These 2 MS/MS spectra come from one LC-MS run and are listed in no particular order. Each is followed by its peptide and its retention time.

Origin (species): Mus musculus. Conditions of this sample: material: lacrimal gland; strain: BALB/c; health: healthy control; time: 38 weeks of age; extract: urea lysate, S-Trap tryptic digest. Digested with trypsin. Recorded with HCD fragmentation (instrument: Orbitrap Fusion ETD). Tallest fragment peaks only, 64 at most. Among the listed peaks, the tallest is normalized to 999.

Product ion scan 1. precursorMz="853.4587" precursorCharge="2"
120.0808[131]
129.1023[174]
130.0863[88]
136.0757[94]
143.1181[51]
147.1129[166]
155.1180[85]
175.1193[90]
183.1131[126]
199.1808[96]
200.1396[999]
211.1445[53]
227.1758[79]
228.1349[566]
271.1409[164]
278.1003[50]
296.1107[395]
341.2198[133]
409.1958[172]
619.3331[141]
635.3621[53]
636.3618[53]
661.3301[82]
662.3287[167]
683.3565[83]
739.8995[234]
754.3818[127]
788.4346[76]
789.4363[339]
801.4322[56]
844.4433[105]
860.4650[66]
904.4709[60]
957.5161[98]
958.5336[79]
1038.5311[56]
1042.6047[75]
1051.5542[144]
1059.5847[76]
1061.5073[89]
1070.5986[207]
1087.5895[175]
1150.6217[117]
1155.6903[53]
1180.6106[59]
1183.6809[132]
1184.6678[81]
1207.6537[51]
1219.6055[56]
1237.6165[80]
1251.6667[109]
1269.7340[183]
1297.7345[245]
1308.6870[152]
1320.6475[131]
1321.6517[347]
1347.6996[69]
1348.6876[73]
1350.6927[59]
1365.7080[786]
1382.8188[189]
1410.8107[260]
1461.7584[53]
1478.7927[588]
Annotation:
120.08: imm(F)
129.10: y1-H2O+
130.09: y1-NH3+
147.11: y1+
199.18: internal IL-CO
200.14: a2+
211.14: internal PI
227.18: internal IL
228.13: b2+
278.10: y2-H2O+
296.11: y2+
341.22: b3+
409.20: y3+
619.33: y5+
683.36: y12++
739.90: y13++
904.47: y7+
1051.55: y8+
1087.59: b10+
1150.62: y9+
1251.67: y10+
1269.73: a12+
1297.73: b12+
1308.69: y11+
1347.70: y12-H2O+
1348.69: y12-NH3+
1365.71: y12+
1382.82: a13+
1410.81: b13+
1461.76: y13-NH3+
1478.79: y13+
Assignment: NILGGTVFREPIIC(+45.99)K
P(correct): 0.99
Other possibilities: none in contention
RT (min): 69.3

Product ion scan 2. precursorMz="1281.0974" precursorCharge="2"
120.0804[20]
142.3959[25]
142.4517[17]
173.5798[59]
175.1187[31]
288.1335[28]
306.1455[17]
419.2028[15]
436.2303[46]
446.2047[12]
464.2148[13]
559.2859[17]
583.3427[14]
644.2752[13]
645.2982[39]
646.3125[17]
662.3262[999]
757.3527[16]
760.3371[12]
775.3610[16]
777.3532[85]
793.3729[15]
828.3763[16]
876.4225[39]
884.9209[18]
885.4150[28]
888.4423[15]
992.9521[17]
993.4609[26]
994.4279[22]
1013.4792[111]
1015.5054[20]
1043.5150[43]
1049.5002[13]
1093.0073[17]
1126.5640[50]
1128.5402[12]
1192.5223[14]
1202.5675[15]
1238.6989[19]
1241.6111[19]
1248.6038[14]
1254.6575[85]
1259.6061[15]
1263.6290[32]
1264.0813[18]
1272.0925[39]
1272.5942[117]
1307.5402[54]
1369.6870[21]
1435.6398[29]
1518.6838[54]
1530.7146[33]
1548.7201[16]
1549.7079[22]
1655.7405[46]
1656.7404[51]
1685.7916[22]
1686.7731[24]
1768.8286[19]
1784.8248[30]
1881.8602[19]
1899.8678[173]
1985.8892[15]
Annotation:
120.08: imm(F)
175.12: y1+
288.13: b3-H2O+
306.15: b3+
419.20: y3-NH3+
436.23: y3+
446.20: b5-H2O+
464.21: b5+
559.29: b6-H2O+
645.30: y5-NH3+
662.33: y5+
775.36: b8-H2O+
777.35: y6+
793.37: b8+
828.38: y13++
876.42: y7+
884.92: y14++
885.42: y14++ isotope
888.44: b9-H2O+
992.95: y16++
993.46: y16++ isotope
1013.48: y8+
1043.52: b10+
1049.50: y17++
1093.01: y18++
1126.56: y9+
1128.54: y19++
1192.52: b11+
1254.66: y10+
1272.09: precursor-H2O++
1272.59: precursor-NH3++
1307.54: b12+
1369.69: y11+
1435.64: b13+
1518.68: y12+
1530.71: b14-H2O+
1548.72: b14+
1655.74: y13+
1656.74: y13+ isotope
1685.79: b15+
1768.83: y14+
1881.86: b17-H2O+
1899.87: b17+
Assignment: GTFASLSELHC(+45.99)DKLHVDPENFR
P(correct): 0.99
Other possibilities: none in contention
RT (min): 68.0